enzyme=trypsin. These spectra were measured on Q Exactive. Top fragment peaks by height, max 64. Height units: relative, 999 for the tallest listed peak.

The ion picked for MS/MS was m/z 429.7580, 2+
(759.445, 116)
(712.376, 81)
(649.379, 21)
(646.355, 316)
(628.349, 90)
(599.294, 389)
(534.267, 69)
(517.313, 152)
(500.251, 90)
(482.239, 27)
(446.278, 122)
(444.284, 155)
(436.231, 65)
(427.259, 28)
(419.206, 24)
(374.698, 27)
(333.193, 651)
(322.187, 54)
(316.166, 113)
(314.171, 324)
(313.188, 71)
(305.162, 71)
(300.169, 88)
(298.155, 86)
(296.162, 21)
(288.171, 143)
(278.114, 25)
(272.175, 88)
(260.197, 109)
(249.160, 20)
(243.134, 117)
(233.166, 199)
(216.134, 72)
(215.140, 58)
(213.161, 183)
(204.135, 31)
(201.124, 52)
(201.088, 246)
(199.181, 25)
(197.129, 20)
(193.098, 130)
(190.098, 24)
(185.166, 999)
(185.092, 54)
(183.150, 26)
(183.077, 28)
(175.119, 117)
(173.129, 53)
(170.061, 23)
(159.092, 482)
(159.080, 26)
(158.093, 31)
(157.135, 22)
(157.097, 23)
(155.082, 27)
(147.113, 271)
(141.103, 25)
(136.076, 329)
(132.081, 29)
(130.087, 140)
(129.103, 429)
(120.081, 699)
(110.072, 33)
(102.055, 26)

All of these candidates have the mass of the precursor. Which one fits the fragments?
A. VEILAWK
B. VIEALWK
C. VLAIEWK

The peptide is VIEALWK (B).

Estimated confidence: fairly confident, 90%
Other candidates: VLEALWK (doubtful, 10%)
Fragment annotation (top candidate): 147.113 = y1 | 333.193 = y2 | 446.278 = y3 | 517.313 = y4 | 646.355 = y5 | 759.445 = y6 | 213.161 = b2 | 129.103 = y1-H2O | 130.087 = y1-NH3 | 316.166 = y2-NH3 | 628.349 = y5-H2O | 185.166 = a2 | 183.077 = int(EA-H2O) | 201.088 = int(EA) | 215.140 = int(IE-CO) | 243.134 = int(IE) | 272.175 = int(LW-CO) | 296.162 = int(IEA-H2O) | 300.169 = int(LW) | 314.171 = int(IEA) | 427.259 = int(IEAL) | 500.251 = int(EALW) | 102.055 = imm. E | 159.092 = imm. W